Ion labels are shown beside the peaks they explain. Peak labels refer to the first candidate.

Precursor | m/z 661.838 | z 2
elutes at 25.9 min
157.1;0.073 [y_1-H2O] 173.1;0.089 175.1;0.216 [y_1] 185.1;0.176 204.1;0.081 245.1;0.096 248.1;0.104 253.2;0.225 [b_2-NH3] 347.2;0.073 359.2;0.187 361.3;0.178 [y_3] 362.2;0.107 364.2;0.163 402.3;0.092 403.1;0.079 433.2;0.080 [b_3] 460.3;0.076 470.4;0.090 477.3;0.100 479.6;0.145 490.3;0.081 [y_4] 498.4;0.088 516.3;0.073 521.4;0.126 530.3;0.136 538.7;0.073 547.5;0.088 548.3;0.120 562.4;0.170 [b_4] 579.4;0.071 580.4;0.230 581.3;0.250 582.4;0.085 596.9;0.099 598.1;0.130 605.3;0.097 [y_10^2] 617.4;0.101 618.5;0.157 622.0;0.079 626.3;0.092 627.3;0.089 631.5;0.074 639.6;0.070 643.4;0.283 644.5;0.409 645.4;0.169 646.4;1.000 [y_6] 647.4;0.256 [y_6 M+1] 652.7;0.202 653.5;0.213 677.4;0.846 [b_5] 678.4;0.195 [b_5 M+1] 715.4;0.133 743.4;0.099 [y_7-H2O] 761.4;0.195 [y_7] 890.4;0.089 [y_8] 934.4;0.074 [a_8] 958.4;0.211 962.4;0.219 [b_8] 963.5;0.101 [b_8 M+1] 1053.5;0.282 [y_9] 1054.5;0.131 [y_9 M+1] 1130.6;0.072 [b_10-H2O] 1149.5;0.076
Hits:
- IRYEN[+0.9840]GVEVSR [near certain, 99%]
Chemical formula: C56H91N17O20; Calculated monoisotopic mass: 1321.6626 Da; Share of listed intensity explained: 46%; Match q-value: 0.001

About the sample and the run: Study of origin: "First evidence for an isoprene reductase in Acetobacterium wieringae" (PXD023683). Experimental condition: organism: enrichment culture (Acetobacterium wieringae and Comamonas sp.); material: cells; medium: H2/bicarbonate minimal medium; treatment: no isoprene; time: 10 days. The peptides result from digestion with trypsin. Fragmentation was carried out by HCD, with Orbitrap Fusion Lumos as the instrument. Expect fragment mass errors of up to 0.5 m/z.